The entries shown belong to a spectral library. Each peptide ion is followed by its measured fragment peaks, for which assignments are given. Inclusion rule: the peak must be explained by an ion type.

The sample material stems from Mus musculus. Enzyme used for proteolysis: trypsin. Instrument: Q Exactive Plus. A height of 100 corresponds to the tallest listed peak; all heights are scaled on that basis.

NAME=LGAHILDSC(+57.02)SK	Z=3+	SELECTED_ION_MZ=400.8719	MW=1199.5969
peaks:
mass=84.081, height=27 "immonium K-NH3"
mass=86.097, height=100 "immonium L/I"
mass=110.071, height=48 "immonium H"
mass=129.102, height=33 "y1-H2O"
mass=130.086, height=12 "y1-NH3"
mass=133.043, height=8 "immonium C(cam)"
mass=147.113, height=20 "y1"
mass=171.113, height=4 "b2"
mass=234.144, height=4 "y2"
mass=266.125, height=15 "internal GAH"
mass=351.213, height=4 "a4"
mass=379.208, height=7 "b4"
mass=481.207, height=7 "y4"
mass=596.235, height=6 "y5"
mass=709.316, height=12 "y6"
mass=822.400, height=7 "y7"
Chance of being right: 0.99

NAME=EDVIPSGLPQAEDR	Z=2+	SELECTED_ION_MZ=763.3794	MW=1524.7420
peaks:
mass=158.092, height=2 "y1-NH3"
mass=171.113, height=2 "internal GL"
mass=175.119, height=18 "y1"
mass=185.091, height=5 "internal PS"
mass=185.164, height=12 "internal VI-CO"
mass=213.158, height=5 "internal VI"
mass=227.066, height=7 "b2-H2O"
mass=242.112, height=5 "internal PSG"
mass=245.077, height=42 "b2"
mass=290.147, height=2 "y2"
mass=316.148, height=5 "a3"
mass=326.133, height=9 "b3-H2O"
mass=344.145, height=46 "b3"
mass=355.195, height=6 "internal IPSG"
mass=535.265, height=3 "y10^2"
mass=715.336, height=23 "y6"
mass=828.411, height=2 "y7"
mass=885.436, height=3 "y8"
mass=972.469, height=10 "y9"
mass=1051.515, height=2 "y10-H2O"
mass=1069.526, height=100 "y10"
mass=1182.598, height=2 "y11"
Chance of being right: 0.99

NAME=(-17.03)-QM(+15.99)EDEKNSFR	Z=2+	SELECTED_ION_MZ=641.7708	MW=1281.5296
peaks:
mass=102.055, height=15 "immonium E"
mass=120.080, height=8 "immonium F"
mass=158.091, height=6 "y1-NH3"
mass=175.119, height=47 "y1"
mass=195.076, height=31 "b2-CH4SO"
mass=227.065, height=7 "internal ED-H2O"
mass=245.077, height=18 "internal ED"
mass=259.075, height=49 "b2"
mass=322.187, height=17 "y2"
mass=324.118, height=11 "b3-CH4SO"
mass=326.183, height=3 "y5^2"
mass=381.697, height=18 "y6-H2O^2"
mass=388.115, height=9 "b3"
mass=390.703, height=13 "y6^2"
mass=409.219, height=39 "y3"
mass=439.145, height=16 "b4-CH4SO"
mass=448.215, height=8 "y7^2"
mass=503.145, height=16 "b4"
mass=504.231, height=6 "y8-NH3^2"
mass=506.233, height=9 "y4-NH3"
mass=512.735, height=8 "y8^2"
mass=523.262, height=77 "y4"
mass=609.772, height=100 "parent-CH4SO^2"
mass=633.261, height=6 "parent-NH3^2"
mass=634.328, height=3 "y5-NH3"
mass=651.357, height=51 "y5"
mass=762.394, height=4 "y6-H2O"
mass=780.398, height=36 "y6"
mass=878.398, height=5 "y7-NH3"
mass=895.422, height=20 "y7"
mass=1006.447, height=6 "y8-H2O"
mass=1024.472, height=16 "y8"
Chance of being right: 0.99